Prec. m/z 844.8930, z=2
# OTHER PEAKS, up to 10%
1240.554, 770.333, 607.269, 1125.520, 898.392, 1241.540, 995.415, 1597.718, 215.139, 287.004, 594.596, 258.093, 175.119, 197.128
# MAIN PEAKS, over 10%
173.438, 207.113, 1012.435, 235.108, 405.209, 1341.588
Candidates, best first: {"SFLTDINQYSDTER": "99%"}
Chemical formula: C72H109N19O28
Precursor error: +1.5 ppm
Bond coverage: 10 of 13
From protein: Flagella glycosylation methyltransferase domain protein (CD630_02430, Q18CY1)
Fragment assignments:
  207.11 a2
  1012.44 y8
  235.11 b2
  405.21 y3
  1341.59 y11
  1240.55 y10
  770.33 y6
  607.27 y5
  1125.52 y9
  898.39 y7
  995.42 y8-NH3
  215.14 internal LT
  175.12 y1
  197.13 internal LT-H2O

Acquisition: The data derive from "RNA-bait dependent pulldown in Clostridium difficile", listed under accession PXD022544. In terms of species, the sample is from Clostridioides difficile 630. Sample conditions: strain: 630; material: cell lysate; extract: RNA-bait pull-down eluate (streptavidin beads). Proteolytic enzyme: trypsin. Setup: Orbitrap Fusion, HCD.